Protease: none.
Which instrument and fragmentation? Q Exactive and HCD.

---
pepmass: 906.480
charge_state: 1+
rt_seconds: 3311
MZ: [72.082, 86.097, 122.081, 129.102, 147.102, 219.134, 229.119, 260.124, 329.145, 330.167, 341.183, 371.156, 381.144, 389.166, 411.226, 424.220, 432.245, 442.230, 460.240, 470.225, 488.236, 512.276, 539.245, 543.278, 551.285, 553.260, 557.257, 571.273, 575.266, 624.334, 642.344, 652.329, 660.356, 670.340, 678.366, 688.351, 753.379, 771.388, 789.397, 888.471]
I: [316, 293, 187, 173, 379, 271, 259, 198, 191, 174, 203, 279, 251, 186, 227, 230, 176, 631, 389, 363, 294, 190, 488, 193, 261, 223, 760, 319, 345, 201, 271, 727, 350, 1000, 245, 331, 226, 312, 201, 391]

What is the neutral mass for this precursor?
905.473 Da, which is the difference m/z − 1.00728 multiplied by 1.

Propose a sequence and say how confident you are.
* VETGTSITV (almost certain, 99%)

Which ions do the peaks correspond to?
219.134 = y2, 678.366 = y7, 229.119 = b2, 330.167 = b3, 488.236 = b5, 575.266 = b6, 688.351 = b7, 789.397 = b8, 660.356 = y7-H2O, 470.225 = b5-H2O, 557.257 = b6-H2O, 670.340 = b7-H2O, 771.388 = b8-H2O, 460.240 = a5, 888.471 = p-H2O, 260.124 = int(TGT), 389.166 = int(ETGT), 72.082 = imm V, 86.097 = imm L/I

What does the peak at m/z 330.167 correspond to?
The peak at m/z 330.167 is the ion b3, which here means the first 3 residues (VET), charge 1+.